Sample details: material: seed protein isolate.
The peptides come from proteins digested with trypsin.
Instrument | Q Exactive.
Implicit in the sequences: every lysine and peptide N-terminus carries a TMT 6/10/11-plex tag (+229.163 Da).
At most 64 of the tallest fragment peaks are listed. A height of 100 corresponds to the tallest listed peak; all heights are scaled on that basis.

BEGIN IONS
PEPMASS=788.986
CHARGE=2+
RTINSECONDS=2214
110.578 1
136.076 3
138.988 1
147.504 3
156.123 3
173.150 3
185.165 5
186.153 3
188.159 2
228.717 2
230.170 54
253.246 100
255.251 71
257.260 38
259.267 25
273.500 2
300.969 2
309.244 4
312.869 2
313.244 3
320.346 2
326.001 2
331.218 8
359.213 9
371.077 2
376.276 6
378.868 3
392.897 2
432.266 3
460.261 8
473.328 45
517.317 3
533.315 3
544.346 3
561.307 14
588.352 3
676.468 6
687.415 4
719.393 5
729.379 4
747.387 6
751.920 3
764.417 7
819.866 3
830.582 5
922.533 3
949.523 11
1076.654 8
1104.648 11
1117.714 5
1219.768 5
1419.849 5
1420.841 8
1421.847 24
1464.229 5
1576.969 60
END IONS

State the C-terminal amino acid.
Lysine, symbol K.

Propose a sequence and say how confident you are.
* ETTWKPK (0.99)

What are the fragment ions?
intact tag = 230.170, a1 = 331.218, b1 = 359.213, y1 = 376.276, a2 = 432.266, b2 = 460.261, y2 = 473.328, a3 = 533.315, b3 = 561.307, a4 = 719.393, b4-H2O = 729.379, b4 = 747.387, y3 = 830.582, a5 = 1076.654, b5 = 1104.648, y5 = 1117.714, parent = 1576.969